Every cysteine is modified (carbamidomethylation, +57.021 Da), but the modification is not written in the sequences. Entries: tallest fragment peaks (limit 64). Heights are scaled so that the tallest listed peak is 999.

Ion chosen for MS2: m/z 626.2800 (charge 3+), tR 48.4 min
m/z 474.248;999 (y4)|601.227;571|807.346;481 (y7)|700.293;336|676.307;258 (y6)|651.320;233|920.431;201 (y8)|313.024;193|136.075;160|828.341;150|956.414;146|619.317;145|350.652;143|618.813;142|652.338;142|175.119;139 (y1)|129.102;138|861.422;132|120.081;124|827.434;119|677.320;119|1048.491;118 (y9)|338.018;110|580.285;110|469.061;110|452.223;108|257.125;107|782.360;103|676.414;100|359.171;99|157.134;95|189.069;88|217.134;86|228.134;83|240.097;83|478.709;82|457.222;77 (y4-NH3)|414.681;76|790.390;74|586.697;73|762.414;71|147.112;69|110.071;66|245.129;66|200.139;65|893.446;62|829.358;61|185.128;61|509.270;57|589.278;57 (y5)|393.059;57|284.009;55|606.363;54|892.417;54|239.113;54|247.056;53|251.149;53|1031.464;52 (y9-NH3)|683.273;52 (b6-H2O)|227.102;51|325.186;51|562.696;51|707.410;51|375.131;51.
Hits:
1. (+42.01)-M(+15.99)ADPEVQQIMSDPAMR: 90%
Modifications: acetylation on the N-terminus and oxidation on M1
Protein match: Stress-induced-phosphoprotein 1 (STIP1, P31948)
Position in protein: 490-505
Taxon: Homo sapiens
Observed mass: 1875.818 Da

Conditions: The biological material was derived from Homo sapiens. Fragmentation type: HCD.